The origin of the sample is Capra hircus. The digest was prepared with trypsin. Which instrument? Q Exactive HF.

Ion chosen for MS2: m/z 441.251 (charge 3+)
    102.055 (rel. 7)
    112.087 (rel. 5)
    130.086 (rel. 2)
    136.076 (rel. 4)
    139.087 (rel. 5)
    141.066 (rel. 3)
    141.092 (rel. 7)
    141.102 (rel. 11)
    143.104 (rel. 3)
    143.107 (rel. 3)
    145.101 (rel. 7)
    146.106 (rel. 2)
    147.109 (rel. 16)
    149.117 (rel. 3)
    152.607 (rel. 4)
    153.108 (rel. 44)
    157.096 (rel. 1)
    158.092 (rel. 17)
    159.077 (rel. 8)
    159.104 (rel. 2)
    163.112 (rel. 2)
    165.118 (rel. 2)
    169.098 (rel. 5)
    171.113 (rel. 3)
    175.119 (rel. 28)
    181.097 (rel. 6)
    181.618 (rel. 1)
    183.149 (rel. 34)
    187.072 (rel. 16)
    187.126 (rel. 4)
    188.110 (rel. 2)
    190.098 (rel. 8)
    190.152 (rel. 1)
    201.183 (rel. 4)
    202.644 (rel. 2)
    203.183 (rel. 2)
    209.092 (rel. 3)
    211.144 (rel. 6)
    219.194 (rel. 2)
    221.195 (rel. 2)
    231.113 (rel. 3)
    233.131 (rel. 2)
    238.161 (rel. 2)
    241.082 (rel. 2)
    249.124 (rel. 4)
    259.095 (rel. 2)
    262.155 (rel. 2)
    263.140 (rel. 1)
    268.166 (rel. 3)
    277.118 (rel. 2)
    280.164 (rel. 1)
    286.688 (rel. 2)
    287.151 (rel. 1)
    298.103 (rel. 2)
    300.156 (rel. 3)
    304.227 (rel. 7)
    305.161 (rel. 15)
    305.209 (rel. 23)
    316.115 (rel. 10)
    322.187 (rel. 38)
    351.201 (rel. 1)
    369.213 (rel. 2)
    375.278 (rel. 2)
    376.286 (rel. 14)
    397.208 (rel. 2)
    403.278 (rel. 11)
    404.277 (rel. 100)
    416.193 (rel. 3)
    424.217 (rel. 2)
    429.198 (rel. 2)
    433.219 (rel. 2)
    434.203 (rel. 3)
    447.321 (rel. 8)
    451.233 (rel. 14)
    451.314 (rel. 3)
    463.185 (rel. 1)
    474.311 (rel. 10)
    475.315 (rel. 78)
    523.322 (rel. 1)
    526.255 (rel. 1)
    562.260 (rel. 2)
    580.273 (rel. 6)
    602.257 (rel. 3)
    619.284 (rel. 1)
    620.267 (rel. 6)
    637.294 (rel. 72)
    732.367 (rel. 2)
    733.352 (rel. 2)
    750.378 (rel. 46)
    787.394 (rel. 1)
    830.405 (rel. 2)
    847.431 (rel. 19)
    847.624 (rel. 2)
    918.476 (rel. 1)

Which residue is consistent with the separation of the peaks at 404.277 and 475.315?
Observed 71.038, residue mass 71.037, matched to alanine (A).

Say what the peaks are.
- y1, 175.119
- y2, 322.187
- y3, 451.233
- y4, 580.273
- y5, 637.294
- y6, 750.378
- y7, 847.431
- y7^2, 424.217
- y8, 918.476
- b1, 404.277
- b2, 475.315
- y1-NH3, 158.092
- y2-NH3, 305.161
- y3-H2O, 433.219
- y3-NH3, 434.203
- y4-H2O, 562.260
- y5-H2O, 619.284
- y5-NH3, 620.267
- y6-H2O, 732.367
- y6-NH3, 733.352
- y7-NH3, 830.405
- a1, 376.286
- a2, 447.321
- internal AP-CO, 141.102
- internal GE-CO, 159.077
- internal AP, 169.098
- internal LG, 171.113
- internal PL-CO, 183.149
- internal GE, 187.072
- internal PL, 211.144
- internal EF-CO, 249.124
- internal PLG, 268.166
- internal EF, 277.118
- internal GEE-H2O, 298.103
- internal LGE, 300.156
- internal GEE, 316.115
- internal PLGE, 397.208
- internal LGEE, 429.198
- internal GEEF, 463.185
- immonium E, 102.055
- immonium R-NH3, 112.087

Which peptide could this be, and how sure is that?
(itraq8)-VAPLGEEFR (prob. 0.99)

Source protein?
Apolipoprotein A-I (APOA1, P15497, Bos taurus), residues 142 to 150; the same sequence is also encoded elsewhere (other genes: 5).